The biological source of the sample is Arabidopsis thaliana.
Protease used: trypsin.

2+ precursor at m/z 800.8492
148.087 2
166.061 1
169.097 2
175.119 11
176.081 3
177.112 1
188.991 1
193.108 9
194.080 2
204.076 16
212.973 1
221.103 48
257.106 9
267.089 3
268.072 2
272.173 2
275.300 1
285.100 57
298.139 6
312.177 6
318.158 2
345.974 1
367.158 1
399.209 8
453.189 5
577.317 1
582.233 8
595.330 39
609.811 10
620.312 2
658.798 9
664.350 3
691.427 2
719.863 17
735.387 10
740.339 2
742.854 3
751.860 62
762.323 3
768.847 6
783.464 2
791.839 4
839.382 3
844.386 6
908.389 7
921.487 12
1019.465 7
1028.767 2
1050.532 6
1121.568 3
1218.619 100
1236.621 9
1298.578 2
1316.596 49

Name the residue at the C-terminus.
Arginine, written R.

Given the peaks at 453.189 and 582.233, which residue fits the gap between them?
Taking the difference yields 129.044, in agreement with glutamate (E), residue mass 129.043.

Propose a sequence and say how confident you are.
- M(+15.99)HPAESVAS(+79.97)PVSHR, very strong, 98%

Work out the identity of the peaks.
* 1218.619 = y12-H3PO4
* 751.860 = precursor-H3PO4^2
* 285.100 = b2
* 1316.596 = y12
* 221.103 = b2-CH4SO
* 595.330 = y5
* 921.487 = y9-H3PO4
* 175.119 = y1
* 609.811 = y12-H3PO4^2
* 735.387 = y7-H3PO4
* 257.106 = a2
* 658.798 = y12^2
* 399.209 = y3
* 582.233 = b5
* 908.389 = b9-H3PO4
* 1019.465 = y9
* 1050.532 = y10-H3PO4
* 768.847 = precursor-CH4SO^2
* 312.177 = y2
* 298.139 = int PAE
* 453.189 = b4
* 791.839 = precursor-H2O^2
* 267.089 = b2-H2O
* 664.350 = y6-H3PO4
* 1121.568 = y11-H3PO4
* 762.323 = y6
* 169.097 = int PA
* 1298.578 = y12-H2O
* 318.158 = b3-CH4SO
* 577.317 = y5-H2O

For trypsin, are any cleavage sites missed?
Missed cleavages: none.